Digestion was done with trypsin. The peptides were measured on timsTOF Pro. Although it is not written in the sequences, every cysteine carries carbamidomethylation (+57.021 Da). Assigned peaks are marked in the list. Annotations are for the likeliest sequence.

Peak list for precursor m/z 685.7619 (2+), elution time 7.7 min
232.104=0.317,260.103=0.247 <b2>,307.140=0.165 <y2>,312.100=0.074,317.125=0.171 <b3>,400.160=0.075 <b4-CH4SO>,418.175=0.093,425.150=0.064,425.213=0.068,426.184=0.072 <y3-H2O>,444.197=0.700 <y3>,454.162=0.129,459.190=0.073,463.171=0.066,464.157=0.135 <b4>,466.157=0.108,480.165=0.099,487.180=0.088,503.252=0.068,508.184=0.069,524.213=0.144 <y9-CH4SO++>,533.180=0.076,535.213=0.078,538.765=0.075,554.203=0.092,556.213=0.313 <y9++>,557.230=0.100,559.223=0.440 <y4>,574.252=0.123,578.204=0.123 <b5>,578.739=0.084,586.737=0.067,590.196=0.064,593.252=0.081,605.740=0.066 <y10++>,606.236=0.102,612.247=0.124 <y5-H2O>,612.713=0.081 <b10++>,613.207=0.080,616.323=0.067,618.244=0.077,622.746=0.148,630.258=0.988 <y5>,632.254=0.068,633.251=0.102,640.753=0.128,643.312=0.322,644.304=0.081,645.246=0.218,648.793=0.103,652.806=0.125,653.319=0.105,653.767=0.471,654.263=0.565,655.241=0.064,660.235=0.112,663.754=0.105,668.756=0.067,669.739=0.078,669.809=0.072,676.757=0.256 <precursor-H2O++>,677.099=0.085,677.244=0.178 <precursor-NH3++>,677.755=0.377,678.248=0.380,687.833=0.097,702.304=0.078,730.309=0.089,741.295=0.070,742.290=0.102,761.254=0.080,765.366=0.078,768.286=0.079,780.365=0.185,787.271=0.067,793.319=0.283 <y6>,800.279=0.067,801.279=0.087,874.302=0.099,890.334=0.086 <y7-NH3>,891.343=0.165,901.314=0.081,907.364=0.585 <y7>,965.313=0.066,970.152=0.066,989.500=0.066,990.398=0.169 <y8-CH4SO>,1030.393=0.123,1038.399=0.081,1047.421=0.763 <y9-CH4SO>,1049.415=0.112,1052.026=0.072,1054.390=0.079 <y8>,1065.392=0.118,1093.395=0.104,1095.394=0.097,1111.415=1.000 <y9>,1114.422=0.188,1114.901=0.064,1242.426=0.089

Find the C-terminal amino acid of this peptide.
K (lysine).

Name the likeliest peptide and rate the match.
  CVGM[+15.9949]NYADHCK: 99%